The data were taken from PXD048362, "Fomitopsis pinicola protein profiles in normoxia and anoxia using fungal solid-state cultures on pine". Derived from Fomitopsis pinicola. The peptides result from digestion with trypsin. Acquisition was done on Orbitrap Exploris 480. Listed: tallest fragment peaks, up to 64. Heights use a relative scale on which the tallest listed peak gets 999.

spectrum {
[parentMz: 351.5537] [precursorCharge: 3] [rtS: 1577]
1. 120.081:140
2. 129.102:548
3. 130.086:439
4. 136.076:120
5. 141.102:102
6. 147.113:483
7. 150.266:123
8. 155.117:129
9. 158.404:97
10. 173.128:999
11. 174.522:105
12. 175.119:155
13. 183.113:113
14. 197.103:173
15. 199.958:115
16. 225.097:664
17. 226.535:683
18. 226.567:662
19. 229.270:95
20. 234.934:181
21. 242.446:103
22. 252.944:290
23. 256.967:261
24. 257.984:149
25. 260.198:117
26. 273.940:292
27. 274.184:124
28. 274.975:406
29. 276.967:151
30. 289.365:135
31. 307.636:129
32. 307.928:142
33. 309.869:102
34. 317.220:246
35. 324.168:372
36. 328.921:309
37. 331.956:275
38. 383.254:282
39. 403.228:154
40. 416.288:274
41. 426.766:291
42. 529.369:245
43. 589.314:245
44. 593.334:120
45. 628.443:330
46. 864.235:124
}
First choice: TVSHVIVGLK
P(correct): 0.99
Elemental formula: C48H85N13O13 | Calculated mass: 1051.6390 Da | Precursor error: +0.3 ppm | Bond coverage: 8 of 9 | Measured neutral mass: 1051.639 Da
Matched peaks: a2 (173.128), y1-H2O (129.102), y1 (147.113), y1-NH3 (130.086), int(VSH) (324.168), y6 (628.443), y8++ (426.766), y7++ (383.254), y4 (416.288), y3 (317.220), y5 (529.369), y2 (260.198), b2-H2O (183.113)